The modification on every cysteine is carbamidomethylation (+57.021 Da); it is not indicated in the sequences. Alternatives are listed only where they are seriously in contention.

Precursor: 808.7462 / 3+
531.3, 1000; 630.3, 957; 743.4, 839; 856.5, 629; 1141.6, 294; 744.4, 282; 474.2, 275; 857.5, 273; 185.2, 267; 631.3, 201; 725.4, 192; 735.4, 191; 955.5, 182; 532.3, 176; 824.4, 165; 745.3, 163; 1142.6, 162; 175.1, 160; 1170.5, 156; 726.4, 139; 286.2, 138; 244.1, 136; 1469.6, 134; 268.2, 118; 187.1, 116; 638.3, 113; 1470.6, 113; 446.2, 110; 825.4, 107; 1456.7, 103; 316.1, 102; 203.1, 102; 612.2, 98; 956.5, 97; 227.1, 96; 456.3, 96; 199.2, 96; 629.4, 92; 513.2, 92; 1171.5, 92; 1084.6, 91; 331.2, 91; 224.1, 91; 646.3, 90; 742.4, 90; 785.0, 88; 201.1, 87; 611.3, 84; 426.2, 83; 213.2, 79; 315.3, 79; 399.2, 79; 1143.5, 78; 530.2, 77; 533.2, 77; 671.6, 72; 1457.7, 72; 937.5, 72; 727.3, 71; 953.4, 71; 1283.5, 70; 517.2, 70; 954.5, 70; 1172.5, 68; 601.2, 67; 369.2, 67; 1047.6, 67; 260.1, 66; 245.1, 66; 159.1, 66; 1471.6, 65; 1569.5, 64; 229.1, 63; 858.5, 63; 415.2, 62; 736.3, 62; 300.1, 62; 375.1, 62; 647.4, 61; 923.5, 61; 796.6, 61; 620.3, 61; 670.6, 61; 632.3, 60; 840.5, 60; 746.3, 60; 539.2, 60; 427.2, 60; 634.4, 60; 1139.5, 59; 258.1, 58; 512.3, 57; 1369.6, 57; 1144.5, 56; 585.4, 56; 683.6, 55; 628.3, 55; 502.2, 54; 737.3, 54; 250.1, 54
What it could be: {"AMQDAEVSK(+8)SDIGEVILVGGMTR(+10)": 0.99}
Formula: C88[13C]12H172N22[15N]6O36S2 | Calculated monoisotopic mass: 2423.2155 Da | Precursor error: +0.5 ppm | Cleavages seen: 19 of 22 | Observed mass: 2423.217 Da | Residues the ladder does not order: A1-M2, S8-K9, G20-M21
Marked peaks: 531.3 y5; 630.3 y6; 743.4 y7; 856.5 y8; 1141.6 y11; 744.4 y7 13C; 474.2 y4; 857.5 y8 13C; 185.2 y1; 631.3 y6 13C; 725.4 y7-H2O; 735.4 b14 2+; 955.5 y9; 532.3 y5 13C; 1142.6 y11 13C; 175.1 a2; 1170.5 b11; 286.2 y2; 1469.6 b14; 268.2 y2-H2O; 1470.6 b14 13C; 446.2 b4; 1456.7 y14; 203.1 b2; 612.2 y6-H2O; 956.5 y9 13C; 456.3 y4-H2O; 513.2 y5-H2O; 1171.5 b11 13C; 1084.6 y10; 331.2 b3; 646.3 b6; 785.0 b15 2+; 399.2 y3-H2O; 1457.7 y14 13C; 937.5 y9-H2O; 1283.5 b12; 517.2 b5; 1047.6 y20 2+; 840.5 y16 2+; 1369.6 y13

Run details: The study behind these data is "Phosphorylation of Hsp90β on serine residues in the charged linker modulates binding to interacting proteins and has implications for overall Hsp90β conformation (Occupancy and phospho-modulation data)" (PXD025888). Sample source (organism): Homo sapiens. Spectrometer: Orbitrap Fusion. Low-resolution MS/MS; allow 0.5 m/z on fragment masses.